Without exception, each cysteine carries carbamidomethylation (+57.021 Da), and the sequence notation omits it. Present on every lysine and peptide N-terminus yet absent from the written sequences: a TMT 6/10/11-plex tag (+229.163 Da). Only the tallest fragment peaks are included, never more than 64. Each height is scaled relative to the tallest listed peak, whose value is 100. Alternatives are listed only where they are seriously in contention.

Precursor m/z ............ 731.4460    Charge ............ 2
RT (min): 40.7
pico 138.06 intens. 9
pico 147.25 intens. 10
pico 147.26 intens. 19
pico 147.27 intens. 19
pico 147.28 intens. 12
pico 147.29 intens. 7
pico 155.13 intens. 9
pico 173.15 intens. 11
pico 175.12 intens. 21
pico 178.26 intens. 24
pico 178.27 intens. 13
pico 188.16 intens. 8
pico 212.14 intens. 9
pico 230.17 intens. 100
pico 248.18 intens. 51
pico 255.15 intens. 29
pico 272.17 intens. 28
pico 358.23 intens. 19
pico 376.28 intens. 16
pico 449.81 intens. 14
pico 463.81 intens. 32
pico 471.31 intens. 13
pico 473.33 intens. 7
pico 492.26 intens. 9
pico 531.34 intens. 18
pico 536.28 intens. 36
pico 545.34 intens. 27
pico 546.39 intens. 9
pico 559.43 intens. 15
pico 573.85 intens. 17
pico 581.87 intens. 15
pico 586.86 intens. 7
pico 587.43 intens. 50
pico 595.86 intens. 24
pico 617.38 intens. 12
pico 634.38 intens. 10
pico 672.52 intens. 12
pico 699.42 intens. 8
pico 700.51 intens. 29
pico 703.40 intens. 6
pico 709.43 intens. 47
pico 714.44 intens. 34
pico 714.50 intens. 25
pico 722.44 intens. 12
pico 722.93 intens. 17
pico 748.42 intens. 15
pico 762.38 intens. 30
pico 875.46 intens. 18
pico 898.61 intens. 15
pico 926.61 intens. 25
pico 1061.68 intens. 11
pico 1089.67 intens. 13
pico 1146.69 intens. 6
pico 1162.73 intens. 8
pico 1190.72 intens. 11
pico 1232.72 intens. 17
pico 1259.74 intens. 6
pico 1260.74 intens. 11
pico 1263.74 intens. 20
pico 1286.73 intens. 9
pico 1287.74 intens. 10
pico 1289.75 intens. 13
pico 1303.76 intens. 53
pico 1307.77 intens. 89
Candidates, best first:
1. KLPEYTPR, probability 99%
Chemical formula: C62[13C]8H114N14[15N]2O17 | Calculated mass: 1460.8757 Da | Mass error: +1.2 ppm | Share of listed intensity explained: 44% | Bond coverage: 6 of 7 | Order not shown by the fragments: P3-E4
Ions assigned:
mz,ion
175.12,y1 +R
272.17,y2 +P
536.28,y4 +YT
762.38,y6 +PE
875.46,y7 +L
587.43,b1 +K
700.51,b2 +L
926.61,b4 +PE
463.81,b4²⁺
1089.67,b5 +Y
545.34,b5²⁺
1190.72,b6 +T
595.86,b6²⁺
255.15,y2-NH3
586.86,b6-H2O²⁺
559.43,a1
672.52,a2
898.61,a4
1061.68,a5
1162.73,a6
722.44,p-H2O²⁺
722.93,p-NH3²⁺
230.17,intact tag

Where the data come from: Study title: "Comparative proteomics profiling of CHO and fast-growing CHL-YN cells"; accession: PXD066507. Sample source (organism): Cricetulus griseus. Recorded for this sample: tmt channels: CHO-K1-IgG cells, CHL-YN-IgG cells, lung tissue (triplicates); fraction: 12. Protein cleavage by trypsin. Precursors were fragmented using HCD; instrument: Orbitrap Fusion Lumos.